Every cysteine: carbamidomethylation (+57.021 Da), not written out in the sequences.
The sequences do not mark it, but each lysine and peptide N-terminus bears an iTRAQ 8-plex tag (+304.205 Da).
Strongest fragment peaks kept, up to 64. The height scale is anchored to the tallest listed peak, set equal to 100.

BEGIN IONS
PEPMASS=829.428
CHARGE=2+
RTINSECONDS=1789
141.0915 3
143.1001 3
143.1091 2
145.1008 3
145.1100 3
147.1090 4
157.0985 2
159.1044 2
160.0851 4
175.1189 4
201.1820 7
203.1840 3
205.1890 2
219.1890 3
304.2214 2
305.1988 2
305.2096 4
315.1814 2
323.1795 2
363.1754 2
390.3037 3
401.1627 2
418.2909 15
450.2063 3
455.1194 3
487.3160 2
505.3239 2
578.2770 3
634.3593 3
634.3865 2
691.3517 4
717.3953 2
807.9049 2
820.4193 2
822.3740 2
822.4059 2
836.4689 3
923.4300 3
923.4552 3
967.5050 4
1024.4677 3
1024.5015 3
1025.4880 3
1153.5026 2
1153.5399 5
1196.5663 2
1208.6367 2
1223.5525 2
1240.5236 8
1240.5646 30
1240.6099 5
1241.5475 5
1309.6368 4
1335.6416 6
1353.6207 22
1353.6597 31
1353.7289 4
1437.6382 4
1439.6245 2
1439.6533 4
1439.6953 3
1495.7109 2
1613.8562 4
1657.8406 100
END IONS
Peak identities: 1240.5646 y(11) | 418.2909 b(1) | 1153.5399 y(10) | 175.1189 y(1) | 305.2096 intact tag | 967.5050 b(6) | 691.3517 y(6) | 390.3037 a(1) | 1024.5015 y(9) | 578.2770 y(5) | 634.3593 b(3) | 450.2063 y(4) | 923.4552 y(8) | 836.4689 b(5) | 820.4193 precursor-18^2+ | 505.3239 b(2) | 822.4059 y(7) | 363.1754 y(3) | 1208.6367 b(8) | 1223.5525 y(11)-17 | 487.3160 b(2)-18 | 717.3953 b(4)-18
Match: ISETTMLQSGMR
Match probability: 99%
Cleavages seen: 10 of 11 | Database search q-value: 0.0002 | Observed mass: 1656.841 Da | Residues the ladder does not order: G10-M11

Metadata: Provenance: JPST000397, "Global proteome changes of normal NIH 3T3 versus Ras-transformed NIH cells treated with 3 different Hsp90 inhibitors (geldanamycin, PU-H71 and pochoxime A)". Organism(s): Mus musculus. Experimental condition: material: cultured fibroblast cells; time: 24 h treatment; medium: DMEM with 10% fetal bovine serum; mixed in run: normal NIH-3T3 and Ras-transformed NIH-3T3 cells treated with vehicle (DMSO), geldanamycin, PU-H71 or pochoxime A. enzyme=trypsin. The peptides were measured on TripleTOF 5600.